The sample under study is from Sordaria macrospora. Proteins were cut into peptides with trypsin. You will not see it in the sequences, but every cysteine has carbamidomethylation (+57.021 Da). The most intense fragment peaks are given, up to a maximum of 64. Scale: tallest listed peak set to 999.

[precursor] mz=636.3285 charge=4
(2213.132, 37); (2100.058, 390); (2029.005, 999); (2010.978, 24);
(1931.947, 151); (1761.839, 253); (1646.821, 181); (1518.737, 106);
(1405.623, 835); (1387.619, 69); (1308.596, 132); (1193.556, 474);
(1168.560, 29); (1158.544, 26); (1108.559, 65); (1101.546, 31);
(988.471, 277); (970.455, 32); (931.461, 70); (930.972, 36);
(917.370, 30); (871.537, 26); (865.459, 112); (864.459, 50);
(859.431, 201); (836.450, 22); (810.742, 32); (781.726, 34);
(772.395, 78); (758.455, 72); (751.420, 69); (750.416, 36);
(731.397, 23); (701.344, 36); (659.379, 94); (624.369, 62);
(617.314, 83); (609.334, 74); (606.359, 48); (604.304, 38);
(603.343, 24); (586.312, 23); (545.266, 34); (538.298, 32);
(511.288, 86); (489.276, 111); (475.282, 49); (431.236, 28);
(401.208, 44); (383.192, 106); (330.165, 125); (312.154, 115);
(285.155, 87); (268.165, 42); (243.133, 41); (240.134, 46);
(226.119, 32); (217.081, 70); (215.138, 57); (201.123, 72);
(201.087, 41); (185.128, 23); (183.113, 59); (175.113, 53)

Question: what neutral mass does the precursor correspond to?
The calculation (m/z − 1.00728) × 4 returns 2541.285 Da.

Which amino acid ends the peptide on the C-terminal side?
That is arginine (R).

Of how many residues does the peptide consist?
Number of residues: 24.

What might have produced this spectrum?
1. LSEIAPAVDKIPN[+0.9840]GFNRDDGASVR, probability 90%
2. LSEIAPAVDKIPNGFN[+0.9840]RDDGASVR, probability 5%
Positional isomers that this scan does not fully resolve.

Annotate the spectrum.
[(183.113, "b2-H2O"), (185.128, "internal IA"), (201.123, "b2"), (215.138, "internal EI-CO"), (217.081, "internal SE"), (240.134, "internal APA"), (243.133, "internal EI"), (268.165, "internal PAV"), (312.154, "b3-H2O"), (330.165, "b3"), (383.192, "internal PAVD"), (489.276, "y5"), (511.288, "internal PAVDK"), (604.304, "y6"), (609.334, "b12-NH3++"), (624.369, "internal PAVDKI"), (930.972, "y17++"), (1193.556, "y11"), (1308.596, "y12"), (1387.619, "y13-H2O"), (1405.623, "y13"), (1518.737, "y14"), (1646.821, "y15"), (1761.839, "y16"), (1931.947, "y18"), (2010.978, "y19-H2O"), (2029.005, "y19"), (2100.058, "y20"), (2213.132, "y21")]

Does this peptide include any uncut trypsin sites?
2 (after K10 and R17).